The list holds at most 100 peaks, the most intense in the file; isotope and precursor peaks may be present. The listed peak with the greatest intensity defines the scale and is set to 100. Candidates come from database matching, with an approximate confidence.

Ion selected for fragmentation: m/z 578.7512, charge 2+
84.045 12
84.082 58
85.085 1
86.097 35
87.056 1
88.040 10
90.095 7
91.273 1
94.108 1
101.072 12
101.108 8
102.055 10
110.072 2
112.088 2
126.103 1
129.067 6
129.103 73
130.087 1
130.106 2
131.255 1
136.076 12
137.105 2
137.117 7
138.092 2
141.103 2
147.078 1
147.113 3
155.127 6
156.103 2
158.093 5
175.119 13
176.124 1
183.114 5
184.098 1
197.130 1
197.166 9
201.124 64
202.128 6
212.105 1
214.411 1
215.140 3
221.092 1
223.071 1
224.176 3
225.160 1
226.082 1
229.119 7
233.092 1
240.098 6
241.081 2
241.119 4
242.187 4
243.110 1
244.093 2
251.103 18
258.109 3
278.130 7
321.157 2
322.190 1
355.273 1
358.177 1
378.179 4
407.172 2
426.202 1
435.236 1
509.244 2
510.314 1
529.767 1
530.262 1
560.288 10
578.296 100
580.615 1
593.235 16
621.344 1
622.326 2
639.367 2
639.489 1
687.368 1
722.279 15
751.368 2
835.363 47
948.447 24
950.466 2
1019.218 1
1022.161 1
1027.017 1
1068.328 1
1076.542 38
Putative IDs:
- TSQEM[+15.9949]EM[+15.9949]LR (fair, 70%)
- none of these (speculative, 30%)
Precursor neutral mass: 1155.488 Da
Fragment annotation: 84.05 imm E-H2O, 86.10 imm L/I, 101.07 imm Q, 102.06 imm E, 112.09 imm R-NH3, 158.09 y1-NH3, 175.12 y1, 176.12 y1 iso1, 435.24 y3, 593.24 b5, 722.28 b6

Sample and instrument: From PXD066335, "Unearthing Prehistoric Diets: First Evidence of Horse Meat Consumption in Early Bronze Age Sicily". Sample source (organism): Homo sapiens. Organic residues scraped from Early Bronze Age (Castelluccian) pottery sherds from a Sicilian hilltop ritual site were analysed by paleoproteomics and lipid GC-MS to identify foods processed in the vessels. A subset of 25 sherds selected by vessel type and context was extracted for proteins and analysed by LC-MS/MS with searches for ancient protein modifications, alongside procedural blanks. Sherd interior scraped and powdered; sequential acidic (SDS/TFA) and alkaline reducing (SDS/Tris/DTT) extraction at 95 °C, pooled, 2-D clean-up kit, DTT reduction, iodoacetamide alkylation, trypsin digestion; LC-MS/MS on Q Exactive Plus. Sample conditions: material: pottery residue (ceramic sherd powder); setting: archaeological site, Early Bronze Age ritual enclosure; time: Early Bronze Age (third millennium BCE); extract: sequential acidic and alkaline SDS extraction, pooled. Enzyme: trypsin. Recorded on Q Exactive Plus. Where isotope peaks gave a fragment's charge, it was converted to its singly charged m/z.